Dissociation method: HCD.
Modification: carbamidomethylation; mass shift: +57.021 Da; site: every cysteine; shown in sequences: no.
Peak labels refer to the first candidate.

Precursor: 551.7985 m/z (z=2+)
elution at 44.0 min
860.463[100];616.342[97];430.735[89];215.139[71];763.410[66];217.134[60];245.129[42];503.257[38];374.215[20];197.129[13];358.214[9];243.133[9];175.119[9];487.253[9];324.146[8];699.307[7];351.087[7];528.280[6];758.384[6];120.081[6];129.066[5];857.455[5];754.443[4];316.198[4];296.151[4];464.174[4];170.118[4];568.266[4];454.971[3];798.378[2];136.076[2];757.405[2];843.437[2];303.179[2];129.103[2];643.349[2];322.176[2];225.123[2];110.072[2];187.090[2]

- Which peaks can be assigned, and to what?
  120.081 (imm(F)) | 175.119 (y1) | 215.139 (a2) | 217.134 (internal-PF-CO) | 225.123 (b2-H2O) | 243.133 (b2) | 245.129 (internal-PF) | 303.179 (y2) | 322.176 (b3-H2O) | 358.214 (internal-IPF) | 374.215 (y3) | 430.735 (y7++) | 487.253 (b4) | 503.257 (y4) | 616.342 (y5) | 763.410 (y6) | 843.437 (y7-NH3) | 860.463 (y7)

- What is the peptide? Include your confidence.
  EIPFLEAQR
Reliability: secure, 99%
Other candidates: none close

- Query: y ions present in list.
  y1, y2, y3, y4, y5, y6 and y7.

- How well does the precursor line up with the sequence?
  The calculated m/z comes out at 551.7982, for an error of +0.5 ppm.

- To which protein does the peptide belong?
  Synaptotagmin-17 (SYT17, Q9BSW7), residues 263 to 271.